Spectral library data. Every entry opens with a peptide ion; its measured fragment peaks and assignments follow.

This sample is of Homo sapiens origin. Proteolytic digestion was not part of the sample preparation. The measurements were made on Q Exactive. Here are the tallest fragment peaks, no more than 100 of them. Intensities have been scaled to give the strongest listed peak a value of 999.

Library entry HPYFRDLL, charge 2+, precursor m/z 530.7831
120.076 Th, 37
129.103 Th, 11
132.102 Th, 24 [y1]
136.076 Th, 29 [imm Y]
138.066 Th, 14
166.053 Th, 79
210.088 Th, 14
233.129 Th, 39 [internal PY-CO]
235.119 Th, 87 [b2]
250.118 Th, 20
261.124 Th, 11 [internal PY]
328.114 Th, 18
376.191 Th, 16
380.172 Th, 41 [b3-H2O]
537.193 Th, 11
634.248 Th, 13
635.241 Th, 11
663.383 Th, 139 [y5]
679.322 Th, 59 [internal PYFRD]
703.301 Th, 19
713.367 Th, 12
781.338 Th, 22
792.404 Th, 50 [internal PYFRDL]
798.369 Th, 35 [b6-H2O]
810.417 Th, 39
816.377 Th, 34 [b6]
826.446 Th, 296 [y6]
906.458 Th, 13
911.460 Th, 11 [b7-H2O]
923.500 Th, 999 [y7]
929.462 Th, 118 [b7]
947.469 Th, 25
1042.547 Th, 634
1060.556 Th, 136 [p]
Match confidence: firm

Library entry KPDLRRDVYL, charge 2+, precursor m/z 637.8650
628.857 Th, 15 [p-H2O^2]
881.495 Th, 38 [b7]
934.549 Th, 78 [y7]
1032.552 Th, 15 [y8-NH3]
1049.581 Th, 33 [y8]
1117.564 Th, 18
1143.628 Th, 19 [b9]
1146.626 Th, 23 [y9]
1161.637 Th, 92
1240.674 Th, 10
1257.700 Th, 78
1274.719 Th, 999 [p]
Match confidence: firm

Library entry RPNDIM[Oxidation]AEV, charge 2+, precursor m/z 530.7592
157.108 Th, 11
173.092 Th, 36 [internal AE-CO]
183.113 Th, 34
184.060 Th, 12
201.087 Th, 148 [internal AE]
219.080 Th, 35 [internal M[Oxidation]A]
229.118 Th, 154 [y2-H2O]
247.128 Th, 19 [y2]
254.161 Th, 35 [b2]
300.154 Th, 19 [y3-H2O]
318.165 Th, 15 [y3]
348.122 Th, 35 [internal M[Oxidation]AE]
369.187 Th, 25
415.676 Th, 11
441.254 Th, 10
483.231 Th, 190 [b4]
489.285 Th, 13
497.793 Th, 90
499.307 Th, 12
521.296 Th, 11
568.319 Th, 63 [a5]
596.312 Th, 468 [b5]
626.395 Th, 20
651.358 Th, 48
662.325 Th, 10
679.353 Th, 129 [b6-CH4SO]
722.394 Th, 88
726.325 Th, 74 [b6-NH3]
743.348 Th, 999 [b6]
750.389 Th, 102 [b7-CH4SO]
768.383 Th, 17
786.391 Th, 223 [a7]
797.362 Th, 26 [b7-NH3]
814.385 Th, 607 [b7]
830.341 Th, 12
851.439 Th, 78
879.431 Th, 283 [b8-CH4SO]
882.498 Th, 33
903.497 Th, 11
915.433 Th, 57 [a8]
943.427 Th, 369 [b8]
946.510 Th, 77
978.504 Th, 59
995.579 Th, 397
1000.538 Th, 19
1042.577 Th, 65
1059.591 Th, 694
Match confidence: firm

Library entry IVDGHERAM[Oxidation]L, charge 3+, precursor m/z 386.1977
132.102 Th, 25 [y1]
167.092 Th, 11 [internal GH-CO]
169.097 Th, 14
185.165 Th, 188 [a2]
187.108 Th, 32 [internal VD-CO]
195.088 Th, 29 [internal GH]
213.160 Th, 34 [b2]
215.103 Th, 41 [internal VD]
215.138 Th, 13 [y2-CH4SO]
219.079 Th, 12 [internal AM[Oxidation]]
272.124 Th, 10 [internal VDG]
279.136 Th, 19 [y2]
292.105 Th, 15
310.115 Th, 42 [internal DGH]
338.193 Th, 32
347.538 Th, 10
363.178 Th, 18
365.683 Th, 15
381.188 Th, 49
409.183 Th, 37 [internal VDGH]
442.278 Th, 28 [y4-CH4SO]
506.276 Th, 71 [y4]
512.790 Th, 19
538.227 Th, 15
571.319 Th, 127 [y5-CH4SO]
595.255 Th, 18
617.306 Th, 13 [y5-H2O]
634.303 Th, 16
635.318 Th, 298 [y5]
641.283 Th, 13
652.315 Th, 16
659.293 Th, 27
666.296 Th, 56
694.326 Th, 18
698.306 Th, 48
708.381 Th, 155 [y6-CH4SO]
716.319 Th, 38
749.339 Th, 59
765.397 Th, 260 [y7-CH4SO]
767.339 Th, 42
770.544 Th, 42
772.378 Th, 56 [y6]
813.328 Th, 166
829.399 Th, 547 [y7]
831.326 Th, 117
831.373 Th, 13
848.399 Th, 59
862.419 Th, 75
866.403 Th, 58
880.424 Th, 555 [y8-CH4SO]
894.388 Th, 42
909.394 Th, 30
912.397 Th, 207
926.410 Th, 100 [y8-H2O]
930.417 Th, 153
944.426 Th, 990 [y8]
954.408 Th, 13
961.482 Th, 125 [b9-CH4SO]
979.494 Th, 566 [y9-CH4SO]
997.481 Th, 18
1025.478 Th, 199 [b9]
1041.598 Th, 102
1043.494 Th, 999 [y9]
1154.681 Th, 177
Match confidence: firm

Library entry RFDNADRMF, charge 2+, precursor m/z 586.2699
120.074 Th, 13
129.102 Th, 25
166.086 Th, 45 [y1]
253.118 Th, 23
339.202 Th, 10
356.228 Th, 27
374.240 Th, 12
419.202 Th, 36 [b3]
427.301 Th, 10
438.269 Th, 14
453.228 Th, 39 [y3]
455.297 Th, 41
702.277 Th, 11 [b6-NH3]
719.311 Th, 48 [b6]
731.343 Th, 20
753.335 Th, 53 [y6]
804.394 Th, 11
814.374 Th, 14
816.516 Th, 10
832.393 Th, 38
858.379 Th, 35 [b7-NH3]
868.357 Th, 10 [y7]
875.397 Th, 61 [b7]
901.411 Th, 17
919.425 Th, 44
926.515 Th, 13
926.599 Th, 32
961.444 Th, 16
974.618 Th, 16
978.462 Th, 18 [a8]
988.440 Th, 22 [b8-H2O]
1002.617 Th, 20
1006.448 Th, 30 [b8]
1007.438 Th, 25
1011.682 Th, 20
1015.434 Th, 25 [y8]
1024.459 Th, 155
1039.676 Th, 72
1058.521 Th, 19
1107.655 Th, 14
1112.476 Th, 35
1113.646 Th, 45
1154.501 Th, 174
1171.525 Th, 999 [p]
Match confidence: firm